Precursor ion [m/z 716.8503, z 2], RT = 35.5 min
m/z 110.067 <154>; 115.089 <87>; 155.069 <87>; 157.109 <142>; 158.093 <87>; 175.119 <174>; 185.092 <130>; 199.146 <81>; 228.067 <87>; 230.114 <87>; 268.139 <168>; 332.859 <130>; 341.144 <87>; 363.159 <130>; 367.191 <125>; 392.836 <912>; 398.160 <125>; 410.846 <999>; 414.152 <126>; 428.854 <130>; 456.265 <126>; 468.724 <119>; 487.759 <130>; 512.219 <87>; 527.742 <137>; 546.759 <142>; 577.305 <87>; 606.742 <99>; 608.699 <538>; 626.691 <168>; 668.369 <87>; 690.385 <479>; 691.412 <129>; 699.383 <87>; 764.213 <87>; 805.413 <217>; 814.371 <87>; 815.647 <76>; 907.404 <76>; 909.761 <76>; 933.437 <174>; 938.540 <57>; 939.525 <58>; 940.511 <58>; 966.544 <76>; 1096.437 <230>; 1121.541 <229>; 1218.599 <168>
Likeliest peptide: [Acetyl]-TAPSTQDLATTER (confidence 99%)
PTMs: acetylation on the N-terminus
Chemical formula: C58H97N17O25
Monoisotopic mass: 1431.6842 Da
Precursor error: +1.3 ppm
Protein: RNA polymerase sigma factor (Cgl1919, Q79VF3)
Position in protein: 2-14
Taxon: Corynebacterium glutamicum
Order not shown by the fragments: T1-A2, S4-Q6, A9-E12
Fragment ions:
m/z 110.067 <154> none; 115.089 <87> none; 155.069 <87> none; 157.109 <142> y1-H2O; 158.093 <87> y1-NH3; 175.119 <174> y1; 185.092 <130> none; 199.146 <81> none; 228.067 <87> none; 230.114 <87> none; 268.139 <168> none; 332.859 <130> none; 341.144 <87> none; 363.159 <130> none; 367.191 <125> none; 392.836 <912> none; 398.160 <125> none; 410.846 <999> none; 414.152 <126> none; 428.854 <130> none; 456.265 <126> none; 468.724 <119> none; 487.759 <130> none; 512.219 <87> none; 527.742 <137> none; 546.759 <142> none; 577.305 <87> y5; 606.742 <99> none; 608.699 <538> none; 626.691 <168> none; 668.369 <87> none; 690.385 <479> y6; 691.412 <129> none; 699.383 <87> none; 764.213 <87> none; 805.413 <217> y7; 814.371 <87> none; 815.647 <76> none; 907.404 <76> none; 909.761 <76> none; 933.437 <174> none; 938.540 <57> none; 939.525 <58> none; 940.511 <58> none; 966.544 <76> none; 1096.437 <230> none; 1121.541 <229> y10; 1218.599 <168> y11

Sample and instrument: Material from Corynebacterium glutamicum ATCC 13032 was analysed. Sample conditions: strain: ATCC 13032; genotype: wild type; material: cells; medium: glucose minimal medium; time: late exponential phase; treatment: regular iron; dose: 36 µM iron. Digestion was done with trypsin. For these measurements the instrument was TripleTOF 6600.